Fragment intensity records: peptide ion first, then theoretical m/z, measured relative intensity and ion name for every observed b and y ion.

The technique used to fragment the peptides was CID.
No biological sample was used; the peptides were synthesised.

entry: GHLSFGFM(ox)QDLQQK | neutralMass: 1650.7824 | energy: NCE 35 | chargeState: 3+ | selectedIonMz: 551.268
195.088   20 <b2>;
258.661   30 <y4²⁺>;
275.171   150 <y2>;
300.150   30 <b6²⁺>;
308.172   50 <b3>;
316.174   20 <y5²⁺>;
373.685   100 <b7²⁺>;
380.203   130 <y6²⁺>;
395.204   40 <b4>;
403.230   250 <y3>;
447.202   699 <b8²⁺>;
453.721   999 <y7²⁺>;
511.232   330 <b9²⁺>;
516.314   390 <y4>;
527.255   100 <y8²⁺>;
542.272   280 <b5>;
568.745   350 <b10²⁺>;
599.294   160 <b6>;
625.287   599 <b11²⁺>;
629.300   90 <y10²⁺>;
631.341   440 <y5>;
672.816   90 <y11²⁺>;
689.316   629 <b12²⁺>;
729.358   120 <y12²⁺>;
746.362   759 <b7>;
753.346   979 <b13²⁺>;
759.400   729 <y6>;
797.888   20 <y13²⁺>;
893.397   140 <b8>;
906.435   100 <y7>;
1021.456   10 <b9>

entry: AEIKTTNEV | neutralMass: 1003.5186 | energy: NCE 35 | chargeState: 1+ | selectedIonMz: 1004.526
314.171   40 <b3>;
442.266   110 <b4>;
462.219   10 <y4>;
543.314   270 <b5>;
563.267   80 <y5>;
644.361   240 <b6>;
691.362   569 <y6>;
758.404   370 <b7>;
804.446   999 <y7>;
887.447   859 <b8>;
933.489   40 <y8>

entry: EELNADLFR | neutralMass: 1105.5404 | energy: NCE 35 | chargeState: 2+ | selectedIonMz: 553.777
175.119   220 <y1>;
259.092   100 <b2>;
322.187   859 <y2>;
368.193   30 <y6²⁺>;
372.177   50 <b3>;
424.735   380 <y7²⁺>;
435.271   999 <y3>;
486.219   40 <b4>;
489.256   30 <y8²⁺>;
621.336   889 <y5>;
672.284   40 <b6>;
735.378   719 <y6>;
785.368   30 <b7>;
848.462   330 <y7>;
932.436   50 <b8>

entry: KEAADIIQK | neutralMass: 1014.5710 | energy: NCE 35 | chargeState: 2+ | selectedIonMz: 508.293
258.145   132 <b2>;
329.182   94 <b3>;
371.211   189 <b7²⁺>;
388.255   113 <y3>;
400.219   151 <b4>;
444.245   19 <y8²⁺>;
501.340   509 <y4>;
515.246   509 <b5>;
616.366   189 <y5>;
628.330   584 <b6>;
687.404   170 <y6>;
741.414   57 <b7>;
758.441   792 <y7>;
869.473   170 <b8>;
887.483   999 <y8>

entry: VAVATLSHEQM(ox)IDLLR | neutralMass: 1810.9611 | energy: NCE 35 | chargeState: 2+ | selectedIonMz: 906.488
401.287   482 <y3>;
442.266   34 <b5>;
454.745   34 <b9²⁺>;
516.314   207 <y4>;
517.271   34 <y8²⁺>;
555.350   69 <b6>;
585.800   103 <y9²⁺>;
629.398   207 <y5>;
685.858   103 <y11²⁺>;
706.348   69 <b13²⁺>;
736.382   310 <y12²⁺>;
762.890   103 <b14²⁺>;
771.901   379 <y13²⁺>;
776.433   207 <y6>;
779.441   172 <b8>;
821.435   344 <y14²⁺>;
856.954   138 <y15²⁺>;
908.484   34 <b9>;
1033.535   448 <y8>;
1036.542   207 <b10>;
1170.594   723 <y9>;
1183.578   103 <b11>;
1257.626   999 <y10>;
1296.662   138 <b12>;
1370.710   207 <y11>;
1411.689   413 <b13>;
1471.757   138 <y12>;
1524.773   103 <b14>;
1542.794   69 <y13>;
1637.857   207 <b15>

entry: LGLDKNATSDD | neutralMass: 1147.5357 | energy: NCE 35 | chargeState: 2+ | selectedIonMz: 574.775
171.113   20 <b2>;
249.072   190 <y2>;
284.197   50 <b3>;
336.104   160 <y3>;
375.667   40 <y7²⁺>;
399.224   170 <b4>;
407.227   50 <b8²⁺>;
433.180   40 <y8²⁺>;
437.151   220 <y4>;
450.743   80 <b9²⁺>;
489.722   230 <y9²⁺>;
508.189   999 <y5>;
518.233   240 <y10²⁺>;
527.319   120 <b5>;
622.231   120 <y6>;
641.362   130 <b6>;
712.399   420 <b7>;
750.326   220 <y7>;
813.446   559 <b8>;
865.353   300 <y8>;
900.479   290 <b9>;
978.437   110 <y9>;
1015.505   30 <b10>;
1035.459   140 <y10>

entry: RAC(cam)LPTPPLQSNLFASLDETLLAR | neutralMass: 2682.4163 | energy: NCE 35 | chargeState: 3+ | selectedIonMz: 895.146
359.240   130 <y3>;
447.237   10 <b8²⁺>;
472.324   110 <y4>;
501.260   60 <b4>;
567.808   60 <b10²⁺>;
573.372   130 <y5>;
611.324   30 <b11²⁺>;
618.335   30 <y11²⁺>;
668.346   80 <b12²⁺>;
699.361   410 <b6>;
702.414   160 <y6>;
724.888   500 <b13²⁺>;
775.415   50 <y14²⁺>;
796.413   20 <b7>;
798.422   799 <b14²⁺>;
817.441   629 <y7>;
833.940   999 <b15²⁺>;
839.444   50 <y15²⁺>;
877.456   430 <b16²⁺>;
930.525   260 <y8>;
933.998   529 <b17²⁺>;
991.512   170 <b18²⁺>;
993.039   350 <y18²⁺>;
1006.550   70 <b9>;
1017.557   619 <y9>;
1043.563   10 <y19²⁺>;
1056.033   240 <b19²⁺>;
1088.595   529 <y10>;
1092.089   60 <y20²⁺>;
1106.557   260 <b20²⁺>;
1134.609   60 <b10>;
1148.631   30 <y21²⁺>;
1163.099   450 <b21²⁺>;
1219.641   639 <b22²⁺>;
1221.641   190 <b11>;
1235.663   440 <y11>;
1255.160   310 <b23²⁺>;
1335.684   10 <b12>;
1348.747   50 <y12>;
1448.768   40 <b13>;
1462.790   20 <y13>;
1549.822   20 <y14>

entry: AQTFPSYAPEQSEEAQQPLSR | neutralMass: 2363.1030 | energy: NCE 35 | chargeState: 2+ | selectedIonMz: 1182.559
375.235   20 <y3>;
472.288   140 <y4>;
545.272   20 <b5>;
600.346   130 <y5>;
632.304   20 <b6>;
701.334   40 <y12²⁺>;
728.405   20 <y6>;
749.860   50 <y13²⁺>;
785.379   40 <y14²⁺>;
795.367   30 <b7>;
799.442   90 <y7>;
866.404   100 <b8>;
910.427   40 <y16²⁺>;
928.485   80 <y8>;
958.953   619 <y17²⁺>;
963.457   20 <b9>;
1032.487   160 <y18²⁺>;
1057.527   50 <y9>;
1083.011   120 <y19²⁺>;
1092.500   70 <b10>;
1144.559   140 <y10>;
1147.040   130 <y20²⁺>;
1220.558   20 <b11>;
1272.618   40 <y11>;
1401.661   30 <y12>;
1436.633   40 <b13>;
1498.713   999 <y13>;
1565.675   50 <b14>;
1569.750   350 <y14>;
1636.713   20 <b15>;
1732.814   90 <y15>;
1764.771   30 <b16>;
1819.846   40 <y16>;
1892.830   130 <b17>;
1916.898   270 <y17>

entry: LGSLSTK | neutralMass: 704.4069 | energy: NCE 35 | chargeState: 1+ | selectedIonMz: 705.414
248.160   190 <y2>;
258.145   170 <b3>;
335.193   999 <y3>;
371.229   230 <b4>;
448.277   340 <y4>;
458.261   200 <b5>;
535.309   490 <y5>;
559.309   250 <b6>;
592.330   320 <y6>

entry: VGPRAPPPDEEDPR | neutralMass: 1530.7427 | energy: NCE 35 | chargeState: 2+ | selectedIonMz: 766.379
254.150   20 <b3>;
272.172   509 <y2>;
481.288   20 <b5>;
645.284   80 <y5>;
887.473   130 <b9>;
1016.516   20 <b10>;
1051.469   30 <y9>;
1145.559   20 <b11>;
1260.585   999 <b12>

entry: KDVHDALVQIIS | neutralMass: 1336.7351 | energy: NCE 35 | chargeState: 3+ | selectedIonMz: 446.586
219.134   30 <y2>;
503.769   90 <b9²⁺>;
560.311   999 <b10²⁺>;
616.854   460 <b11²⁺>